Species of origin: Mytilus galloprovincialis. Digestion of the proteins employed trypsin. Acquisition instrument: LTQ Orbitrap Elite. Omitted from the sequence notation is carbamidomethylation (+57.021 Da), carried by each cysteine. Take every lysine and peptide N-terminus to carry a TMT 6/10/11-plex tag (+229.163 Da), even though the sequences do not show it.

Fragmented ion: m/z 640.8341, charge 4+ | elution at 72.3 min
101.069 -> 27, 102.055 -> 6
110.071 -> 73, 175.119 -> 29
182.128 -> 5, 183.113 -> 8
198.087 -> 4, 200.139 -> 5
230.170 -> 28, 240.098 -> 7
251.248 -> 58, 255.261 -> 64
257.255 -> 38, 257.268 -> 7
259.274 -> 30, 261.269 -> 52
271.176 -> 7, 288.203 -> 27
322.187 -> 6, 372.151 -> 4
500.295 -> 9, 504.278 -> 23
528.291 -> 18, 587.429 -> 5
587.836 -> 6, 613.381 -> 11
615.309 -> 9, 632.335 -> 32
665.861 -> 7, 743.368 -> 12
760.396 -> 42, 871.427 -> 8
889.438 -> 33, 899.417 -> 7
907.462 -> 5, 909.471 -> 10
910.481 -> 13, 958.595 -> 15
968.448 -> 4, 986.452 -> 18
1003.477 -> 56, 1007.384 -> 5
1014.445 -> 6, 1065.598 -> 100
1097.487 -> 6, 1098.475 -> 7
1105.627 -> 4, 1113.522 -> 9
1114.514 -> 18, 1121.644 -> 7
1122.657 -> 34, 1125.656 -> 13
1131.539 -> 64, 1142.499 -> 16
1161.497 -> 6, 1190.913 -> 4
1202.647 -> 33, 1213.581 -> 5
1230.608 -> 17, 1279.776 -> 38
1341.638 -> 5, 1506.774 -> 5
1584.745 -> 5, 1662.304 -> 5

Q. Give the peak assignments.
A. 175.119 -> y1 | 288.203 -> y2 | 504.278 -> y4 | 632.335 -> y5 | 760.396 -> y6 | 889.438 -> y7 | 1003.477 -> y8 | 1131.539 -> y9 | 1230.608 -> y10 | 587.429 -> b1 | 1065.598 -> b5 | 1202.647 -> b6 | 665.861 -> b7^2 | 271.176 -> y2-17 | 615.309 -> y5-17 | 743.368 -> y6-17 | 871.427 -> y7-18 | 986.452 -> y8-17 | 1113.522 -> y9-18 | 1114.514 -> y9-17 | 1213.581 -> y10-17 | 1341.638 -> y11-17 | 372.151 -> internal QNE | 101.069 -> Imm-Q | 102.055 -> Imm-E | 110.071 -> Imm-H | 230.170 -> intact tag

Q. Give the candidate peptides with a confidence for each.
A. KSEFDHQVQNEQQSELR - almost certain, 99%

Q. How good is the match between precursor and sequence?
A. Expected m/z 640.8344; deviation -0.4 ppm.

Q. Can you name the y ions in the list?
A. y1, y2, y4, y5, y6, y7, y8, y9 and y10.

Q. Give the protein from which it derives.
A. LTD domain-containing protein (MGAL_10B025541, A0A8B6BUK4), residues 407 to 423.

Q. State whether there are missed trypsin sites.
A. Yes, 1; the enzyme did not cut after K1.